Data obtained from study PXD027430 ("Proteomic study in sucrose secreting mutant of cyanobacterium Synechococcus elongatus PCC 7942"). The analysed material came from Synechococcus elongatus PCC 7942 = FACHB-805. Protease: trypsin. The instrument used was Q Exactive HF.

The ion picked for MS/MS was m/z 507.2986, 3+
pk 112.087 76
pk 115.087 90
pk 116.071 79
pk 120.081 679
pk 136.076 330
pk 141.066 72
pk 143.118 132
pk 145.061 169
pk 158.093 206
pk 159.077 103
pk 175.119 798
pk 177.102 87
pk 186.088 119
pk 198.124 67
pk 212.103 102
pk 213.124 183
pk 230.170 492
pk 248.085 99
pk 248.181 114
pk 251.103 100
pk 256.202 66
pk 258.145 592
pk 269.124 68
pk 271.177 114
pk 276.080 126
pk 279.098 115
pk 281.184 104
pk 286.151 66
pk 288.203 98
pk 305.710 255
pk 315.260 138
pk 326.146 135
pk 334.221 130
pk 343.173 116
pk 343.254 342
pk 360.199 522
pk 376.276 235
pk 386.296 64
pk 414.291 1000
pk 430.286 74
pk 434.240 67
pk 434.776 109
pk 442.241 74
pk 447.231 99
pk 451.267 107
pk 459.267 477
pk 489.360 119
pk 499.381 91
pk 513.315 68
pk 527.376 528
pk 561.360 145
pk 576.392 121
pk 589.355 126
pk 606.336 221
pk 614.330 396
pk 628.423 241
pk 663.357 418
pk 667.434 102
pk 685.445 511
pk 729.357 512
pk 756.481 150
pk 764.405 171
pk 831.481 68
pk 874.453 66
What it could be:
- (+229.16)-IAITGATGFVGQR	very strong
Modifications: a TMT 6/10/11-plex tag on the N-terminus
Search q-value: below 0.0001
Taxon: Synechococcus elongatus
Residues whose order the peaks leave open: G11-Q12
Fragment annotation:
- 175.119: y1
- 360.199: y3
- 459.267: y4
- 606.336: y5
- 663.357: y6
- 764.405: y7
- 343.254: b1
- 414.291: b2
- 527.376: b3
- 628.423: b4
- 685.445: b5
- 756.481: b6
- 158.093: y1-NH3
- 286.151: y2-NH3
- 343.173: y3-NH3
- 442.241: y4-NH3
- 874.453: y9-H2O
- 667.434: b5-H2O
- 315.260: a1
- 386.296: a2
- 499.381: a3
- 141.066: internal-TG-H2O
- 159.077: internal-TG
- 186.088: internal-GQ
- 112.087: Imm-R-NH3
- 120.081: Imm-F
- 230.170: whole tag